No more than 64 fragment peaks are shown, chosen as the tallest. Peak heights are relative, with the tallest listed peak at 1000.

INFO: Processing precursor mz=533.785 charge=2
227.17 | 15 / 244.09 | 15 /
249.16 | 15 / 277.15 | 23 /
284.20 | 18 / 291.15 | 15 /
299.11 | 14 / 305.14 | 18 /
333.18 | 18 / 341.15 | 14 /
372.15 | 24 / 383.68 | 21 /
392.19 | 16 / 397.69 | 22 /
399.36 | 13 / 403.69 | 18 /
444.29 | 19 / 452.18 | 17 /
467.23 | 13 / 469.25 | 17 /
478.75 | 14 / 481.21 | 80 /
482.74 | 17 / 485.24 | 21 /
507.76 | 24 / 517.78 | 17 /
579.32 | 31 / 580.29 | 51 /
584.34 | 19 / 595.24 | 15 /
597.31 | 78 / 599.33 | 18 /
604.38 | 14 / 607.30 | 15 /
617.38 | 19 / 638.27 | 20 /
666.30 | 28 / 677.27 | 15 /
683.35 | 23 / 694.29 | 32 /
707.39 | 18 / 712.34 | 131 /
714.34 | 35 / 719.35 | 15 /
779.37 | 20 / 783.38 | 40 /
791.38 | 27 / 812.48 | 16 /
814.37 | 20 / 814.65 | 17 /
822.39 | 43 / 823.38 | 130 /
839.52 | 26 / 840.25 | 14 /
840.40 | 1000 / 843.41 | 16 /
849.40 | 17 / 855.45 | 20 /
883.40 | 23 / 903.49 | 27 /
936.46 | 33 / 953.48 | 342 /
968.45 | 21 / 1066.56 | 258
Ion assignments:
ion	m/z
y4	469.25
y5 +Q	597.31
y6 +D	712.34
y7 +A	783.38
y7 2+	392.19
y8 +G	840.40
y9 +L	953.48
b2 +LL	227.17
b3 +G	284.20
y5-NH3	580.29
y7-NH3 2+	383.68
y8-H2O	822.39
y8-NH3	823.38
y9-NH3	936.46
precursor	1066.56
int(GADQ)	372.15
Sequences that fit:
- LLGADQHNAK | confident, 99%
Formula: C45H75N15O15; Share of listed intensity explained: 69%; Cleavages seen: 6 of 9; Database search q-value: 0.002; Measured neutral mass: 1065.555 Da; Cleavage: one end was not made by the enzyme

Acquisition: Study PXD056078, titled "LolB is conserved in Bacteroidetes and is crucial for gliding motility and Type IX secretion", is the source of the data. The sample was sourced from Flavobacterium johnsoniae. Cleaved with trypsin. The mass spectrometer used for acquisition was timsTOF Pro.